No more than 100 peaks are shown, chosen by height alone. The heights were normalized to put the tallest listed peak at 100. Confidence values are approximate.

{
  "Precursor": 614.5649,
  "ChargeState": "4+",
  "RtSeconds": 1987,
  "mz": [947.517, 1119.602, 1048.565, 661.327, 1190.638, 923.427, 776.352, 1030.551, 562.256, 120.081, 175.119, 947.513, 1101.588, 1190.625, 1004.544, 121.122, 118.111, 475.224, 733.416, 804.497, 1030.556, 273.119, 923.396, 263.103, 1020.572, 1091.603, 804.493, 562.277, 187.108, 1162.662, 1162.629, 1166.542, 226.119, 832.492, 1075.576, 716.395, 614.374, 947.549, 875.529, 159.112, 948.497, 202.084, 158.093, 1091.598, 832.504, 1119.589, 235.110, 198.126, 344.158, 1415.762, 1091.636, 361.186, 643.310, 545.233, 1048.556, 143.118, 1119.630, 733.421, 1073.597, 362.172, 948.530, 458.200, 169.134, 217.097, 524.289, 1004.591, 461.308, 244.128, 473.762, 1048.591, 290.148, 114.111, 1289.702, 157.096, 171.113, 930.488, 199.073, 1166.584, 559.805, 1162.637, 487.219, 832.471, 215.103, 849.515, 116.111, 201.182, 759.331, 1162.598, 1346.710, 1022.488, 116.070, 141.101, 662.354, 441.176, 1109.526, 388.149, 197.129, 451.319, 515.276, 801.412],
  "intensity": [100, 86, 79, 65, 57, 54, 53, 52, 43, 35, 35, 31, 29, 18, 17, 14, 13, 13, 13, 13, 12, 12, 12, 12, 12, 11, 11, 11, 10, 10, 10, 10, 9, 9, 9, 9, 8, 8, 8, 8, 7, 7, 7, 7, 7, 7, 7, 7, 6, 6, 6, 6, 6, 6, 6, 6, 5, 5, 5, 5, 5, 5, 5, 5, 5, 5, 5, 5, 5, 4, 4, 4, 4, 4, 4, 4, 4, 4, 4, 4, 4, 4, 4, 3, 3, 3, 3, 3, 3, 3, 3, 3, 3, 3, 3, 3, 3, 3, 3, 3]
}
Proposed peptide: (+304.21)-RGTGGVDTAAVGSVFDVSNADR
Conf.: 99%
Other candidates: none in contention
PTMs: an iTRAQ 8-plex tag on the N-terminus
Theoretical neutral mass: 2454.2406 Da
Measured neutral mass: 2454.230 Da
Residues the ladder does not order: G2-G5
Peak identities: 114.111 is reporter; 116.111 is reporter; 118.111 is reporter; 121.122 is reporter; 143.118 is internal AV-CO; 157.096 is internal GV; 158.093 is y(1)-NH3+; 159.112 is internal SV-CO; 171.113 is internal AV; 175.119 is y(1)+; 187.108 is internal SV; 202.084 is internal SN; 215.103 is internal VD; 226.119 is internal TAA-H2O; 244.128 is internal TAA; 263.103 is internal FD; 273.119 is y(2)-NH3+; 290.148 is y(2)+; 344.158 is y(3)-NH3+; 361.186 is y(3)+; 362.172 is internal VFD; 458.200 is y(4)-NH3+; 461.308 is b(1)+; 475.224 is y(4)+; 545.233 is y(5)-NH3+; 562.256 is y(5)+; 643.310 is y(6)-H2O+; 661.327 is y(6)+; 716.395 is b(5)-NH3+; 733.421 is b(5)+; 759.331 is y(7)-NH3+; 776.352 is y(7)+; 804.497 is a(6)+; 832.492 is b(6)+; 923.427 is y(8)+; 930.488 is b(7)-NH3+; 947.513 is b(17)++; 947.517 is b(7)+; 1020.572 is a(8)+; 1022.488 is y(9)+; 1030.556 is b(8)-H2O+; 1048.565 is b(8)+; 1091.603 is a(9)+; 1101.588 is b(9)-H2O+; 1109.526 is y(10)+; 1119.602 is b(9)+; 1166.542 is y(11)+; 1190.638 is b(10)+; 1289.702 is b(11)+; 1346.710 is b(12)+; 1415.762 is b(13)-H2O+

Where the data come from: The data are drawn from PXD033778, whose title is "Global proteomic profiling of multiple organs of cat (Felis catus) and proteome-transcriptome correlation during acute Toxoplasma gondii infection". The sample material stems from Felis catus. Conditions of this sample: time: 7 days post-infection. The peptides come from proteins digested with trypsin. Spectra were acquired on TripleTOF 5600.